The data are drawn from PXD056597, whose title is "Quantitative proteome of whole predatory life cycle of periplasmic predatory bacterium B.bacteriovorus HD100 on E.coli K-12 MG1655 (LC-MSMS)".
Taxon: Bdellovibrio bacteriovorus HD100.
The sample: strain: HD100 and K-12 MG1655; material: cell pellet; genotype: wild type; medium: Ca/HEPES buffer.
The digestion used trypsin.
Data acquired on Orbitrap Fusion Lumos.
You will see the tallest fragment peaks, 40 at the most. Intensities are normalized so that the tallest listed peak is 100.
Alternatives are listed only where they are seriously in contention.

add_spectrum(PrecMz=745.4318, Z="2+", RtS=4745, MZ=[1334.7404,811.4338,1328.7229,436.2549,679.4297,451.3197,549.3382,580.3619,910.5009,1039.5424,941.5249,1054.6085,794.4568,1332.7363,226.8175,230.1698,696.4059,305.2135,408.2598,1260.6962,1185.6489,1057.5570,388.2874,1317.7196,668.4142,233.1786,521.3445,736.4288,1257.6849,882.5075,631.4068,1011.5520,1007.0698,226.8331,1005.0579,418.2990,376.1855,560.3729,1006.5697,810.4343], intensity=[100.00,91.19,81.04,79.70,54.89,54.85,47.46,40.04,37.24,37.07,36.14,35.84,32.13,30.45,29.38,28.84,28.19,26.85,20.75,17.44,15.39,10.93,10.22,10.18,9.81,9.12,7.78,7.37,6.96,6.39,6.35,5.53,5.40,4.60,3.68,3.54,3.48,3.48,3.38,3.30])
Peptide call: (tmtpro)-MLFDVEK(tmtpro)
Confidence: 99%
Other candidates: nothing close
PTMs: a TMTpro tag on the N-terminus and a TMTpro tag on K7; Calculated monoisotopic mass: 1488.8507 Da; Intensity explained: 63%; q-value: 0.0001; Protein: DUF3108 domain-containing protein (Bd1501, Q6MMX2); Position in protein: 236-242; Protein's organism: Bdellovibrio bacteriovorus; Precursor neutral mass: 1488.849 Da; Order taken from the database: none
Explained peaks: {"y1": 451.3197, "y2": 580.3619, "y3": 679.4297, "y4": 794.4568, "y5": 941.5249, "y6": 1054.6085, "b1": 436.2549, "b2": 549.3382, "b3": 696.4059, "b4": 811.4338, "b5": 910.5009, "b6": 1039.5424, "a1": 408.2598, "a2": 521.3445, "a3": 668.4142, "a5": 882.5075, "a6": 1011.5520, "parent-H2O++": 736.4288, "int LFD": 376.1855, "cleaved tag": 305.2135}